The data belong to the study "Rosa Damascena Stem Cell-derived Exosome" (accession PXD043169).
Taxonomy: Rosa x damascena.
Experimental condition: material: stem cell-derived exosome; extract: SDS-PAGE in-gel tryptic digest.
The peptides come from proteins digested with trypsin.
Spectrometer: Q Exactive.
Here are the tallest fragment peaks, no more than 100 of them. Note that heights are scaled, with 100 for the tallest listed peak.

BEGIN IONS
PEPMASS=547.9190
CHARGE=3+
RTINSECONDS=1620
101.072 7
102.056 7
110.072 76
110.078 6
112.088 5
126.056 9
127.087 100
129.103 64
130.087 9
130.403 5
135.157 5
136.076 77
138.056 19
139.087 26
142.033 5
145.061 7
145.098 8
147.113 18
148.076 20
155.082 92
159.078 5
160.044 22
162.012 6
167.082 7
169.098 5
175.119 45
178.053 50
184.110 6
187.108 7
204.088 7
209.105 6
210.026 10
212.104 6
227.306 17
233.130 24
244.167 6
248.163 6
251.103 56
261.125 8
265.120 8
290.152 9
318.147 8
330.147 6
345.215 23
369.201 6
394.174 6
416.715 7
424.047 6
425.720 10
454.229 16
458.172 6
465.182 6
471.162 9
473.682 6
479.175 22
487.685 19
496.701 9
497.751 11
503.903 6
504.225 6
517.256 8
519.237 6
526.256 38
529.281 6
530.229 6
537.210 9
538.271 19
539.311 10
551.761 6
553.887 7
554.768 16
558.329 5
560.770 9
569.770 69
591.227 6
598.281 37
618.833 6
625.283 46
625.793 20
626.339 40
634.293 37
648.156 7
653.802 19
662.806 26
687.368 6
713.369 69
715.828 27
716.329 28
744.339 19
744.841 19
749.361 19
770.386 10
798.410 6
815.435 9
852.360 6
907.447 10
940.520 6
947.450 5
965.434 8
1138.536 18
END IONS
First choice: GPYE(+57.02)SGSGHSSGLGHR
Conf.: fair, 70%
Could also be: GPYESGSGH(+57.02)SSGLGHR [speculative, 15%]
The peaks do not settle the modification site.
Measured neutral mass: 1640.735 Da
Annotation under the best match: 110.072 [H immonium] | 112.088 [R-NH3 immonium] | 127.087 [a2] | 136.076 [Y immonium] | 145.061 [internal SG] | 155.082 [b2] | 175.119 [y1] | 233.130 [y4-NH3++] | 261.125 [internal PY] | 290.152 [a3] | 318.147 [b3] | 369.201 [y3] | 416.715 [y8-H2O++] | 425.720 [y8++] | 454.229 [y9++] | 497.751 [y10++] | 517.256 [y11-H2O++] | 526.256 [y11++] | 539.311 [y5] | 560.770 [y12-H2O++] | 569.770 [y12++] | 626.339 [y6] | 653.802 [y13-H2O++] | 662.806 [y13++] | 713.369 [y7] | 744.339 [y14++] | 744.841 [y14++ isotope] | 907.447 [y9] | 1138.536 [y12]